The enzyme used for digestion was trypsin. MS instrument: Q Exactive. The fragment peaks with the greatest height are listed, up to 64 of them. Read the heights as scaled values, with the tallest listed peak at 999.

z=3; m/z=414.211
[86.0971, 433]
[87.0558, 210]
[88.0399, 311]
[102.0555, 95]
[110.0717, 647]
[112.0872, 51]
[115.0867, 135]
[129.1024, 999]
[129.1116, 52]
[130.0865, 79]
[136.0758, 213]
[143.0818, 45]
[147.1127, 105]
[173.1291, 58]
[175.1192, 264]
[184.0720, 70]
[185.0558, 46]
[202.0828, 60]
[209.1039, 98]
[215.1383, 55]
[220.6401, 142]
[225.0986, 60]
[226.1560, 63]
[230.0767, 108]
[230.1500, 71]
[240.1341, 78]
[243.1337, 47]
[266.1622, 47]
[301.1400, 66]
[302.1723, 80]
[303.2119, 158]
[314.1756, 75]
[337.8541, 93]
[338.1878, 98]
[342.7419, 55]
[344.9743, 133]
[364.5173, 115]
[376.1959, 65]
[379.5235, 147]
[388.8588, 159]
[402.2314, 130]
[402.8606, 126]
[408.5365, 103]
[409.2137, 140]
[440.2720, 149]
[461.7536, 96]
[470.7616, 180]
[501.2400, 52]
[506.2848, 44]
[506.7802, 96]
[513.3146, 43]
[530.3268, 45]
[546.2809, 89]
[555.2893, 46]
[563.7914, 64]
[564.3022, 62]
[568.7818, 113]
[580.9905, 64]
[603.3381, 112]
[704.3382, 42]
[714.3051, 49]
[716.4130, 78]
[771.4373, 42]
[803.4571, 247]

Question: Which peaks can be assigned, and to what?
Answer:
m/z 175.1192: y1
m/z 303.2119: y2
m/z 440.2720: y3
m/z 220.6401: y3++
m/z 603.3381: y4
m/z 302.1723: y4++
m/z 716.4130: y5
m/z 803.4571: y6
m/z 402.2314: y6++
m/z 470.7616: y7++
m/z 314.1756: y7+++
m/z 506.2848: y8++
m/z 337.8541: y8+++
m/z 563.7914: y9++
m/z 376.1959: y9+++
m/z 230.0767: b2
m/z 461.7536: y7-H2O++
m/z 87.0558: a1
m/z 202.0828: a2
m/z 408.5365: p-NH3+++
m/z 209.1039: int. AH
m/z 225.0986: int. HS
m/z 266.1622: int. HK
m/z 86.0971: imm. L/I
m/z 88.0399: imm. D
m/z 110.0717: imm. H
m/z 112.0872: imm. R-NH3
m/z 136.0758: imm. Y
m/z 338.1878: y8+++ iso1

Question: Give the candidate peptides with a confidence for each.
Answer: NDAHSLYHKR
Certainty: very high